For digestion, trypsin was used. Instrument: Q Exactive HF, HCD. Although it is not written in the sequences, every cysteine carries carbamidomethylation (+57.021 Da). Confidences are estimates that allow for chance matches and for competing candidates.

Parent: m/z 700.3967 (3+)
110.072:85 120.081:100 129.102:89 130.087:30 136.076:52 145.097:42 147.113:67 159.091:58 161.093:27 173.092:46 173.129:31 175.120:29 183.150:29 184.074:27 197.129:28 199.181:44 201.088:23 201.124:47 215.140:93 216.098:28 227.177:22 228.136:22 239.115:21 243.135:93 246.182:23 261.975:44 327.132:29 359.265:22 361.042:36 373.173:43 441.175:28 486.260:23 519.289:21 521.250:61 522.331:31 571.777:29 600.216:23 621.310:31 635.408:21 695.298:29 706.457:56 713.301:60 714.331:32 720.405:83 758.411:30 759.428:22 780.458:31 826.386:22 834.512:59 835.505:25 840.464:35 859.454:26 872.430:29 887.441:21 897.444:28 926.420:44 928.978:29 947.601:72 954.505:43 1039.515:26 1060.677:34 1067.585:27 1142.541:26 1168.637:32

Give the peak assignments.
y(1): 147.113
y(2): 246.182
y(3): 359.265
y(4): 522.331
y(5): 635.408
y(6): 706.457
y(7): 834.512
y(8): 947.601
y(9): 1060.677
b(2): 173.092
b(4): 373.173
b(5): 486.260
b(9): 926.420
b(10): 1039.515
y(1)-H2O: 129.102
y(1)-NH3: 130.087
a(2): 145.097
int. PND: 327.132
int. NPND: 441.175
Imm-Y: 136.076

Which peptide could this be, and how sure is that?
TAAEINPNDLLLQALYLVK - 99%

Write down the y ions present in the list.
y1, y2, y3, y4, y5, y6, y7, y8 and y9.

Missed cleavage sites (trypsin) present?
None present.